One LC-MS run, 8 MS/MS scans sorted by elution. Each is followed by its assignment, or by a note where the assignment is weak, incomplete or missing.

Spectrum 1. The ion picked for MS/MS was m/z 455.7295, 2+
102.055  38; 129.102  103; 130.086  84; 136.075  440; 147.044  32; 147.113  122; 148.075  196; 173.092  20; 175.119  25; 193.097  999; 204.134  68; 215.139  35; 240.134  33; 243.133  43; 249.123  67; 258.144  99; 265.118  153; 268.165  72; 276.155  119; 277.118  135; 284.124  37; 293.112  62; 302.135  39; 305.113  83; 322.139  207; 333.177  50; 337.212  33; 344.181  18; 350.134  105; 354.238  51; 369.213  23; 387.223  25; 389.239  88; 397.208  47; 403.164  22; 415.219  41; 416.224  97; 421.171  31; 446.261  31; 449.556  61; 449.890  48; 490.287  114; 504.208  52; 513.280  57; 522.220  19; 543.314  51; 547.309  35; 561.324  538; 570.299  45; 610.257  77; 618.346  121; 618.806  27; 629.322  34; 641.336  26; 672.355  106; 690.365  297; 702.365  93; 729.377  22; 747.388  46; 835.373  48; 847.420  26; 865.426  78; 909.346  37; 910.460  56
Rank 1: (cam)-YEATLEK (about even) / YE(cam)ATLEK (less likely)
Assignments under the best match:
102.055  38 immonium E; 129.102  103 y1-H2O+; 130.086  84 y1-NH3+; 136.075  440 immonium Y; 147.044  32 ?; 147.113  122 y1+; 148.075  196 ?; 173.092  20 internal-AT; 175.119  25 ?; 193.097  999 a1+; 204.134  68 ?; 215.139  35 internal-TL; 240.134  33 ?; 243.133  43 internal-LE; 249.123  67 ?; 258.144  99 y2-H2O+; 265.118  153 ?; 268.165  72 ?; 276.155  119 y2+; 277.118  135 ?; 284.124  37 internal-EAT-H2O; 293.112  62 ?; 302.135  39 internal-EAT; 305.113  83 ?; 322.139  207 a2+; 333.177  50 ?; 337.212  33 ?; 344.181  18 internal-TLE; 350.134  105 b2+; 354.238  51 ?; 369.213  23 ?; 387.223  25 ?; 389.239  88 y3+; 397.208  47 ?; 403.164  22 b3-H2O+; 415.219  41 internal-EATL; 416.224  97 ?; 421.171  31 b3+; 446.261  31 ?; 449.556  61 ?; 449.890  48 ?; 490.287  114 y4+; 504.208  52 b4-H2O+; 513.280  57 ?; 522.220  19 b4+; 543.314  51 y5-H2O+; 547.309  35 ?; 561.324  538 y5+; 570.299  45 ?; 610.257  77 ?; 618.346  121 ?; 618.806  27 ?; 629.322  34 ?; 641.336  26 ?; 672.355  106 y6-H2O+; 690.365  297 y6+; 702.365  93 ?; 729.377  22 ?; 747.388  46 ?; 835.373  48 ?; 847.420  26 ?; 865.426  78 ?; 909.346  37 ?; 910.460  56 ?

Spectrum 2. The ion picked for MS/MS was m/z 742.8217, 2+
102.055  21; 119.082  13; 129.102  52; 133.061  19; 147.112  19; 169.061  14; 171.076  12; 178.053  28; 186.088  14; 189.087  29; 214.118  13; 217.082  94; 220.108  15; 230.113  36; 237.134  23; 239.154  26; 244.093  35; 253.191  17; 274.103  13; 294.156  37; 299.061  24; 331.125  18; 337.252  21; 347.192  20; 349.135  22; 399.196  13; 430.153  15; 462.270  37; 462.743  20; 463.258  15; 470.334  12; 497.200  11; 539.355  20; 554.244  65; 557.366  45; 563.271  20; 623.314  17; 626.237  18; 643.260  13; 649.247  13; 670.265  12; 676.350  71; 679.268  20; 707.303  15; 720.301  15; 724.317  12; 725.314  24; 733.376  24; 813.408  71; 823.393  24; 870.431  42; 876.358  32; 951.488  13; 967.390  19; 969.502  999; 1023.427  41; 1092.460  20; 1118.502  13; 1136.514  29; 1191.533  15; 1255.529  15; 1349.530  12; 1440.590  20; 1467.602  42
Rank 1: TQYFQSM(ox)TDYGK (less likely)
Assignments:
102.055  21 ?; 119.082  13 ?; 129.102  52 y1-H2O+; 133.061  19 ?; 147.112  19 y1+; 169.061  14 ?; 171.076  12 ?; 178.053  28 ?; 186.088  14 ?; 189.087  29 ?; 214.118  13 ?; 217.082  94 ?; 220.108  15 ?; 230.113  36 b2+; 237.134  23 ?; 239.154  26 ?; 244.093  35 ?; 253.191  17 ?; 274.103  13 ?; 294.156  37 ?; 299.061  24 ?; 331.125  18 ?; 337.252  21 ?; 347.192  20 ?; 349.135  22 ?; 399.196  13 ?; 430.153  15 ?; 462.270  37 ?; 462.743  20 ?; 463.258  15 ?; 470.334  12 ?; 497.200  11 ?; 539.355  20 ?; 554.244  65 ?; 557.366  45 ?; 563.271  20 ?; 623.314  17 ?; 626.237  18 ?; 643.260  13 ?; 649.247  13 ?; 670.265  12 ?; 676.350  71 ?; 679.268  20 ?; 707.303  15 ?; 720.301  15 ?; 724.317  12 ?; 725.314  24 ?; 733.376  24 ?; 813.408  71 ?; 823.393  24 ?; 870.431  42 ?; 876.358  32 ?; 951.488  13 ?; 967.390  19 ?; 969.502  999 ?; 1023.427  41 ?; 1092.460  20 y9+; 1118.502  13 ?; 1136.514  29 ?; 1191.533  15 y10-CH4SO+; 1255.529  15 y10+; 1349.530  12 ?; 1440.590  20 ?; 1467.602  42 ?

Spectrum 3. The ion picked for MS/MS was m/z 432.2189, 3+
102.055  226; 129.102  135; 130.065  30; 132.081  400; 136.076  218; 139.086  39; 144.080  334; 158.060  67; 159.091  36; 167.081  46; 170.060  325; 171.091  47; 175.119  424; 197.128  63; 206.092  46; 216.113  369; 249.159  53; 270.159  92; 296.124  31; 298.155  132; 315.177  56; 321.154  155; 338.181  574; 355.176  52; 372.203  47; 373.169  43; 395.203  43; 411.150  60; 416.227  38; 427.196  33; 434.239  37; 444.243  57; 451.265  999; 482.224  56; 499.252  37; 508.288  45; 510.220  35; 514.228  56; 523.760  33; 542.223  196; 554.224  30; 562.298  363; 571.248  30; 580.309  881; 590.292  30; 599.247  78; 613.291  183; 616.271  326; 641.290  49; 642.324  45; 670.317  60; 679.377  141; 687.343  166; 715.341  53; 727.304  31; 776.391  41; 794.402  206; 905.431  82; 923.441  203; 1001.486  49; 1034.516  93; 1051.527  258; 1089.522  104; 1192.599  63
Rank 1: (cam)-WKEDVELYR (about even) / WK(cam)EDVELYR (less likely)
Assignments under the best match:
102.055  226 immonium E; 129.102  135 ?; 130.065  30 ?; 132.081  400 ?; 136.076  218 immonium Y; 139.086  39 ?; 144.080  334 ?; 158.060  67 ?; 159.091  36 immonium W; 167.081  46 ?; 170.060  325 ?; 171.091  47 ?; 175.119  424 y1+; 197.128  63 ?; 206.092  46 ?; 216.113  369 a1+; 249.159  53 ?; 270.159  92 ?; 296.124  31 ?; 298.155  132 ?; 315.177  56 ?; 321.154  155 y2-NH3+; 338.181  574 y2+; 355.176  52 b2-NH3+; 372.203  47 b2+; 373.169  43 internal-KED; 395.203  43 ?; 411.150  60 ?; 416.227  38 ?; 427.196  33 ?; 434.239  37 y3-NH3+; 444.243  57 ?; 451.265  999 y3+; 482.224  56 ?; 499.252  37 ?; 508.288  45 ?; 510.220  35 ?; 514.228  56 ?; 523.760  33 ?; 542.223  196 ?; 554.224  30 ?; 562.298  363 y4-H2O+; 571.248  30 ?; 580.309  881 y4+; 590.292  30 ?; 599.247  78 b4-NH3+; 613.291  183 ?; 616.271  326 b4+; 641.290  49 ?; 642.324  45 ?; 670.317  60 ?; 679.377  141 y5+; 687.343  166 a5+; 715.341  53 b5+; 727.304  31 ?; 776.391  41 y6-H2O+; 794.402  206 y6+; 905.431  82 y7-H2O+; 923.441  203 y7+; 1001.486  49 ?; 1034.516  93 y8-NH3+; 1051.527  258 ?; 1089.522  104 ?; 1192.599  63 ?

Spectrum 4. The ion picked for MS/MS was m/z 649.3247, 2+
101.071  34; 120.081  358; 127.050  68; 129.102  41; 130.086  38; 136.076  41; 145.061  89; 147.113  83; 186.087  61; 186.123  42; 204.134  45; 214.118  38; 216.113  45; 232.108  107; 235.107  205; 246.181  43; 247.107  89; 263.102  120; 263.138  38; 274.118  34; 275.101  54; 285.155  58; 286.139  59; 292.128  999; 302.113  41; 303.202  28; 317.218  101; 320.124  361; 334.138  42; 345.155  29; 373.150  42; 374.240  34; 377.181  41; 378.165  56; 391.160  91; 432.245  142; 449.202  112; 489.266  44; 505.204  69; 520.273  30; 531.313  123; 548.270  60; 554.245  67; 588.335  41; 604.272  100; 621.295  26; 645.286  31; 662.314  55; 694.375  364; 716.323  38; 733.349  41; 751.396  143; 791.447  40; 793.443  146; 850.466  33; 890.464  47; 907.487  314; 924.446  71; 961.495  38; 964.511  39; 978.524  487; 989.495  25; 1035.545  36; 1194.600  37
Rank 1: D(cam)FANVYVDAVK (less likely) / (cam)-DFANVYVDAVK (less likely)
Assignments under the best match:
101.071  34 ?; 120.081  358 immonium F; 127.050  68 ?; 129.102  41 y1-H2O+; 130.086  38 y1-NH3+; 136.076  41 immonium Y; 145.061  89 a1+; 147.113  83 y1+; 186.087  61 internal-AN; 186.123  42 internal-NV-CO; 204.134  45 ?; 214.118  38 internal-NV; 216.113  45 ?; 232.108  107 ?; 235.107  205 ?; 246.181  43 y2+; 247.107  89 ?; 263.102  120 ?; 263.138  38 internal-VY; 274.118  34 ?; 275.101  54 ?; 285.155  58 internal-ANV; 286.139  59 internal-VDA; 292.128  999 a2+; 302.113  41 b2-H2O+; 303.202  28 ?; 317.218  101 y3+; 320.124  361 b2+; 334.138  42 ?; 345.155  29 ?; 373.150  42 b3-H2O+; 374.240  34 ?; 377.181  41 internal-NVY; 378.165  56 internal-YVD; 391.160  91 b3+; 432.245  142 y4+; 449.202  112 internal-YVDA; 489.266  44 ?; 505.204  69 b4+; 520.273  30 ?; 531.313  123 y5+; 548.270  60 ?; 554.245  67 ?; 588.335  41 ?; 604.272  100 b5+; 621.295  26 ?; 645.286  31 ?; 662.314  55 ?; 694.375  364 y6+; 716.323  38 ?; 733.349  41 ?; 751.396  143 ?; 791.447  40 ?; 793.443  146 y7+; 850.466  33 ?; 890.464  47 y8-NH3+; 907.487  314 y8+; 924.446  71 ?; 961.495  38 y9-NH3+; 964.511  39 ?; 978.524  487 y9+; 989.495  25 ?; 1035.545  36 ?; 1194.600  37 ?

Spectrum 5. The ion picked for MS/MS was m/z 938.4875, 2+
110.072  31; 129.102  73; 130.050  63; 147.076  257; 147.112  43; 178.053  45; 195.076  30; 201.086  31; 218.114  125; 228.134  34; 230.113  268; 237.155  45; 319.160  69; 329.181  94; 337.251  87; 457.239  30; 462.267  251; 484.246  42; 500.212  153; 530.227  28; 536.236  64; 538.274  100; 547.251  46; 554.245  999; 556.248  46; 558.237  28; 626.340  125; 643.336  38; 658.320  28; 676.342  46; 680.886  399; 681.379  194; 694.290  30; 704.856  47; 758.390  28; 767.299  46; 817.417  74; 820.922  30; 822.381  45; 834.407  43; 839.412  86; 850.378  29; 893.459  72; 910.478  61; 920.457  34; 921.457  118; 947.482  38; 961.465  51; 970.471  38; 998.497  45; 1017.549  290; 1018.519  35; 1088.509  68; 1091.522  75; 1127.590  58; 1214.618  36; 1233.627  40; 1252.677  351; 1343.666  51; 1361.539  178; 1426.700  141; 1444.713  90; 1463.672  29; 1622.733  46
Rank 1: TQVQSVID(cam)KASETLTAQ (about even) / TQVQSVIDK(cam)ASETLTAQ (less likely)
Assignments under the best match:
110.072  31 ?; 129.102  73 ?; 130.050  63 y1-NH3+; 147.076  257 y1+; 147.112  43 ?; 178.053  45 ?; 195.076  30 ?; 201.086  31 y2-NH3+; 218.114  125 y2+; 228.134  34 ?; 230.113  268 b2+; 237.155  45 ?; 319.160  69 y3+; 329.181  94 b3+; 337.251  87 ?; 457.239  30 b4+; 462.267  251 ?; 484.246  42 ?; 500.212  153 ?; 530.227  28 ?; 536.236  64 ?; 538.274  100 ?; 547.251  46 ?; 554.245  999 ?; 556.248  46 ?; 558.237  28 ?; 626.340  125 ?; 643.336  38 b6+; 658.320  28 ?; 676.342  46 ?; 680.886  399 ?; 681.379  194 ?; 694.290  30 ?; 704.856  47 ?; 758.390  28 ?; 767.299  46 ?; 817.417  74 ?; 820.922  30 b15-H2O++; 822.381  45 ?; 834.407  43 ?; 839.412  86 ?; 850.378  29 ?; 893.459  72 ?; 910.478  61 b8-H2O+; 920.457  34 ?; 921.457  118 ?; 947.482  38 ?; 961.465  51 ?; 970.471  38 ?; 998.497  45 ?; 1017.549  290 ?; 1018.519  35 ?; 1088.509  68 ?; 1091.522  75 ?; 1127.590  58 b10+; 1214.618  36 b11+; 1233.627  40 y11+; 1252.677  351 ?; 1343.666  51 b12+; 1361.539  178 ?; 1426.700  141 b13-H2O+; 1444.713  90 b13+; 1463.672  29 ?; 1622.733  46 ?

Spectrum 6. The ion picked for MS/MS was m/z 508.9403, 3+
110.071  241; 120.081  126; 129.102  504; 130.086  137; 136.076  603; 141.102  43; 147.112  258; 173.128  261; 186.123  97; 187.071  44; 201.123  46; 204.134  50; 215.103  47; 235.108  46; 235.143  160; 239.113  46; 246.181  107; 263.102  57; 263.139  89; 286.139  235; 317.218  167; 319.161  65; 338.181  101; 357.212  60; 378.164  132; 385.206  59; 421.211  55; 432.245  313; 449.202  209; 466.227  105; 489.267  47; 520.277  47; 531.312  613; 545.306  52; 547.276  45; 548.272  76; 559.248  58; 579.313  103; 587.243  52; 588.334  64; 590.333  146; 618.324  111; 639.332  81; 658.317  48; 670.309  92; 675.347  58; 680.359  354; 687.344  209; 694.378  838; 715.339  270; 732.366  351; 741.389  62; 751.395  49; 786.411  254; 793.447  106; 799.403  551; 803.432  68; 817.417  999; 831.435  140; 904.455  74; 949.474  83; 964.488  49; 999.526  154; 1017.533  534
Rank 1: (cam)-VKDFANVYVDAVK (about even) / VKD(cam)FANVYVDAVK (less likely) / VK(cam)DFANVYVDAVK (less likely)
Assignments under the best match:
110.071  241 ?; 120.081  126 immonium F; 129.102  504 a1+; 130.086  137 y1-NH3+; 136.076  603 immonium Y; 141.102  43 ?; 147.112  258 y1+; 173.128  261 ?; 186.123  97 ?; 187.071  44 internal-DA; 201.123  46 ?; 204.134  50 ?; 215.103  47 internal-VD; 235.108  46 internal-DF-CO; 235.143  160 internal-VY-CO; 239.113  46 ?; 246.181  107 y2+; 263.102  57 internal-DF; 263.139  89 internal-VY; 286.139  235 internal-VDA; 317.218  167 y3+; 319.161  65 ?; 338.181  101 ?; 357.212  60 ?; 378.164  132 internal-YVD; 385.206  59 internal-VDAV; 421.211  55 ?; 432.245  313 y4+; 449.202  209 internal-YVDA; 466.227  105 ?; 489.267  47 ?; 520.277  47 ?; 531.312  613 y5+; 545.306  52 ?; 547.276  45 ?; 548.272  76 ?; 559.248  58 ?; 579.313  103 ?; 587.243  52 ?; 588.334  64 ?; 590.333  146 a5+; 618.324  111 b5+; 639.332  81 ?; 658.317  48 ?; 670.309  92 ?; 675.347  58 ?; 680.359  354 ?; 687.344  209 ?; 694.378  838 y6+; 715.339  270 b6-NH3+; 732.366  351 b6+; 741.389  62 ?; 751.395  49 ?; 786.411  254 ?; 793.447  106 y7+; 799.403  551 ?; 803.432  68 ?; 817.417  999 ?; 831.435  140 b7+; 904.455  74 ?; 949.474  83 ?; 964.488  49 ?; 999.526  154 ?; 1017.533  534 ?

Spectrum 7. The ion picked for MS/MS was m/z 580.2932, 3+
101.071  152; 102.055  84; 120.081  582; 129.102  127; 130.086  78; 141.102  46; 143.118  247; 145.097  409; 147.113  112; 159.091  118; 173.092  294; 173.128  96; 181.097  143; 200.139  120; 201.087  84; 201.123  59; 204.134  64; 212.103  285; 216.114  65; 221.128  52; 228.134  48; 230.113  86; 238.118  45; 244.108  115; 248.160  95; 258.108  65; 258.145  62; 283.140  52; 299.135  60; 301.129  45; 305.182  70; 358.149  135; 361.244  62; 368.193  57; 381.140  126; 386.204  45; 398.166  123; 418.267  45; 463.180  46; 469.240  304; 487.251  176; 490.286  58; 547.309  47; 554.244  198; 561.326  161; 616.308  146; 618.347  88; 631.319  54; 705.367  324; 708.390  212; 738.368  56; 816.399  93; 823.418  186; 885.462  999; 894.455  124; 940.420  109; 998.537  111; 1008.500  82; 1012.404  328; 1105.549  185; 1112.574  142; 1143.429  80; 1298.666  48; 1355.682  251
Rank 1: (cam)-LSQTFPNADFAEITK (more likely than not)
Assignments:
101.071  152 immonium Q; 102.055  84 immonium E; 120.081  582 immonium F; 129.102  127 y1-H2O+; 130.086  78 y1-NH3+; 141.102  46 ?; 143.118  247 a1+; 145.097  409 ?; 147.113  112 y1+; 159.091  118 ?; 173.092  294 ?; 173.128  96 ?; 181.097  143 ?; 200.139  120 ?; 201.087  84 ?; 201.123  59 ?; 204.134  64 ?; 212.103  285 ?; 216.114  65 ?; 221.128  52 ?; 228.134  48 ?; 230.113  86 ?; 238.118  45 ?; 244.108  115 ?; 248.160  95 y2+; 258.108  65 ?; 258.145  62 b2+; 283.140  52 internal-PNA; 299.135  60 ?; 301.129  45 ?; 305.182  70 ?; 358.149  135 ?; 361.244  62 y3+; 368.193  57 b3-H2O+; 381.140  126 ?; 386.204  45 b3+; 398.166  123 internal-PNAD; 418.267  45 ?; 463.180  46 internal-DFAE; 469.240  304 b4-H2O+; 487.251  176 b4+; 490.286  58 y4+; 547.309  47 ?; 554.244  198 ?; 561.326  161 y5+; 616.308  146 b5-H2O+; 618.347  88 ?; 631.319  54 ?; 705.367  324 ?; 708.390  212 y6+; 738.368  56 ?; 816.399  93 ?; 823.418  186 y7+; 885.462  999 ?; 894.455  124 y8+; 940.420  109 ?; 998.537  111 ?; 1008.500  82 y9+; 1012.404  328 ?; 1105.549  185 y10+; 1112.574  142 ?; 1143.429  80 ?; 1298.666  48 ?; 1355.682  251 ?

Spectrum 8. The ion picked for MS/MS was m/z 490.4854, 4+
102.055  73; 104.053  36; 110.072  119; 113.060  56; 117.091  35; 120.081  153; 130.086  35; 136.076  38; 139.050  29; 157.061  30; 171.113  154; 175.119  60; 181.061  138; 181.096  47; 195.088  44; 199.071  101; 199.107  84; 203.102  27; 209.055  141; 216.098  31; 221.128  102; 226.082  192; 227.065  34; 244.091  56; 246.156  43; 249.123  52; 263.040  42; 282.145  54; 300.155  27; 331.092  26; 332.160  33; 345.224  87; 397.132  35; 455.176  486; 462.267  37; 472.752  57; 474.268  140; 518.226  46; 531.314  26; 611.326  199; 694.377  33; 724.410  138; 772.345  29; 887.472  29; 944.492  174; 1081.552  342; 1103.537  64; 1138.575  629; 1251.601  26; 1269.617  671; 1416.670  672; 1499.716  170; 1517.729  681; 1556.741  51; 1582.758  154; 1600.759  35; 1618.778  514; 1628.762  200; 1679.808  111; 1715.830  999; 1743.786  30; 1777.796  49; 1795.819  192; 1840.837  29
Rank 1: unassigned

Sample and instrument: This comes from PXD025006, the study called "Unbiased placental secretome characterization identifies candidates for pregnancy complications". The material is from Mus musculus. The digest was prepared with trypsin. Spectrometer: Q Exactive.